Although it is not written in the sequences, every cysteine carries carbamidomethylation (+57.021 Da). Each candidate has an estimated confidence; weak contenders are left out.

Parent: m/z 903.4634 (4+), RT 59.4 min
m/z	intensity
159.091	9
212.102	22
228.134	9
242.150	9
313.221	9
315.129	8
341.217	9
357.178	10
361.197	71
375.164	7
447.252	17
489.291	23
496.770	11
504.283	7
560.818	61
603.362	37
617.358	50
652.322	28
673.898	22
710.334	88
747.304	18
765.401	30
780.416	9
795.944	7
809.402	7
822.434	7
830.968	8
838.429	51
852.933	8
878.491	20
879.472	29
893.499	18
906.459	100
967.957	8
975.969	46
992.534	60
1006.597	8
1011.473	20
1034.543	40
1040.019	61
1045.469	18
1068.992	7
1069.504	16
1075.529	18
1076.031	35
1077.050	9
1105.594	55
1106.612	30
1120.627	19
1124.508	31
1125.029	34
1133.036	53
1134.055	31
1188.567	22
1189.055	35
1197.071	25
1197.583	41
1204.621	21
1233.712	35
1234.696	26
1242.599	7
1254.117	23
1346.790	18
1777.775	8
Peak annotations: Imm-W 159.091, internal-PN 212.102, internal-LGG 228.134, internal-IQ 242.150, internal-QDA 315.129, internal-LLGG 341.217, internal-IQD 357.178, y_2 361.197, internal-PNY 375.164, b_8^2+ 447.252, b_11^2+ 560.818, b_12^2+ 617.358, b_13^2+ 673.898, y_5 710.334, internal-PNYGWE 747.304, b_7 780.416, y_6 809.402, b_16-NH3^2+ 822.434, b_16^2+ 830.968, b_8 893.499, y_7 906.459, y_16^2+ 975.969, b_9 1006.597, y_17^2+ 1011.473, y_18^2+ 1068.992, b_11 1120.627, y_19-NH3^2+ 1124.508, y_19^2+ 1133.036, y_10 1204.621, b_12 1233.712, b_13 1346.790
Ranking: {"KLMHQAALLGGLIQDAPNYGWEVAQPVPHDWR": 0.90}
Modifications: none | Monoisotopic mass: 3609.8303 Da | Matched intensity: 49% | Bond coverage: 14 of 31 | Protein match: Thioredoxin reductase 2, mitochondrial (TXNRD2, Q9NNW7) | Position in protein: 95-126 | Residues the ladder does not order: K1-A7, P17-E22, V23-Q25, P28-D30, W31-R32

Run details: The sample was sourced from Homo sapiens. Digestion enzyme: trypsin. Note that fragmentation was by HCD.